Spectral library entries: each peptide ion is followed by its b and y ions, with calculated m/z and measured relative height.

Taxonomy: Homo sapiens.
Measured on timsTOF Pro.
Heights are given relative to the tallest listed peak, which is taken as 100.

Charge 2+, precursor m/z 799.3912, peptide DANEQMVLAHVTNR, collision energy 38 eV
m/z = 430.157; height = 83; label = b4
m/z = 489.278; height = 55; label = y4
m/z = 558.215; height = 100; label = b5
m/z = 626.337; height = 83; label = y5
m/z = 689.256; height = 59; label = b6
m/z = 697.374; height = 85; label = y6
m/z = 788.324; height = 40; label = b7
m/z = 810.458; height = 78; label = y7
m/z = 909.526; height = 80; label = y8
m/z = 1040.567; height = 97; label = y9
m/z = 1168.625; height = 60; label = y10

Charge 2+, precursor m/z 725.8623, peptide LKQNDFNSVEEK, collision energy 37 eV
m/z = 370.245; height = 45; label = b3
m/z = 591.298; height = 77; label = y5
m/z = 599.315; height = 53; label = b5
m/z = 705.341; height = 100; label = y6
m/z = 852.410; height = 86; label = y7
m/z = 967.437; height = 64; label = y8
m/z = 1081.480; height = 45; label = y9
m/z = 1175.569; height = 55; label = b10
m/z = 1209.538; height = 52; label = y10

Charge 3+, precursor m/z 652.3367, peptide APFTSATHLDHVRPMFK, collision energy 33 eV
m/z = 457.755; height = 52; label = y7++
m/z = 515.269; height = 87; label = y8++
m/z = 522.274; height = 25; label = y4
m/z = 640.340; height = 37; label = y10++
m/z = 676.330; height = 25; label = b7
m/z = 678.376; height = 40; label = y5
m/z = 769.898; height = 100; label = y13++
m/z = 813.389; height = 41; label = b8
m/z = 820.422; height = 57; label = y14++
m/z = 893.956; height = 92; label = y15++
m/z = 914.503; height = 43; label = y7
m/z = 1029.530; height = 48; label = y8
m/z = 1142.614; height = 35; label = y9
m/z = 1380.720; height = 30; label = y11

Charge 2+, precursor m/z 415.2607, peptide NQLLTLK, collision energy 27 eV
m/z = 356.193; height = 100; label = b3
m/z = 361.245; height = 50; label = y3
m/z = 469.277; height = 52; label = b4
m/z = 474.329; height = 42; label = y4
m/z = 570.325; height = 47; label = b5
m/z = 587.413; height = 57; label = y5

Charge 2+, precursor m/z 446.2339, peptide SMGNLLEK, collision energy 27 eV
m/z = 276.155; height = 96; label = y2
m/z = 389.239; height = 41; label = y3
m/z = 502.324; height = 73; label = y4
m/z = 503.228; height = 57; label = b5
m/z = 616.366; height = 45; label = y5
m/z = 673.388; height = 94; label = y6
m/z = 804.428; height = 100; label = y7

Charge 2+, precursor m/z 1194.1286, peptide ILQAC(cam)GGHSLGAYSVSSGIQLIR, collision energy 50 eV
m/z = 699.451; height = 100; label = y6
m/z = 837.404; height = 32; label = b8
m/z = 924.436; height = 66; label = b9
m/z = 1222.679; height = 54; label = y11
m/z = 1350.738; height = 59; label = y13